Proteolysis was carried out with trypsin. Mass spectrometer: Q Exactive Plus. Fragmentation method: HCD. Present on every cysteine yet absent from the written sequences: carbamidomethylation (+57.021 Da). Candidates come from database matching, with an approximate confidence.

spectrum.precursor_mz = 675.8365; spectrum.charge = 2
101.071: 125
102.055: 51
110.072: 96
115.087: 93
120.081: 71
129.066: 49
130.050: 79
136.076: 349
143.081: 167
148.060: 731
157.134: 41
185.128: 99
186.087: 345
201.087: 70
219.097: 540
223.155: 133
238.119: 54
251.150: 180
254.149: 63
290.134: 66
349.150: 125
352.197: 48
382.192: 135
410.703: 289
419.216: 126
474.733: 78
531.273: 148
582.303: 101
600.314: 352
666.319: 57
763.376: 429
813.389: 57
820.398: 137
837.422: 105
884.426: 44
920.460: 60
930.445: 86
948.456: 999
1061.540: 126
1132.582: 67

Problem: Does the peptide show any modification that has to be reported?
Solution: None to report.

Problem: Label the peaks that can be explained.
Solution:
- Q immonium, 101.07
- E immonium, 102.06
- H immonium, 110.07
- int(AA-CO), 115.09
- F immonium, 120.08
- y(1)-H2O, 130.05
- Y immonium, 136.08
- int(AA), 143.08
- y(1), 148.06
- int(LA-CO), 157.13
- int(LA), 185.13
- int(GQ), 186.09
- y(2)-H2O, 201.09
- y(2), 219.10
- a(2), 223.16
- b(2), 251.15
- y(3), 290.13
- int(YGQ), 349.15
- b(3), 352.20
- b(6)²⁺, 382.19
- b(7)²⁺, 410.70
- b(8)²⁺, 474.73
- y(5), 531.27
- b(5)-H2O, 582.30
- b(5), 600.31
- b(6), 763.38
- b(7), 820.40
- a(8), 920.46
- b(8)-H2O, 930.45
- b(8), 948.46
- b(9), 1061.54
- b(10), 1132.58

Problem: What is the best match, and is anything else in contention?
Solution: HITTFYGQLAAE - 99%

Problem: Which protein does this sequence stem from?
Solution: Soluble lytic murein transglycosylase SdpA (sdpA, A0A0H3C7P1), residues 406 to 417.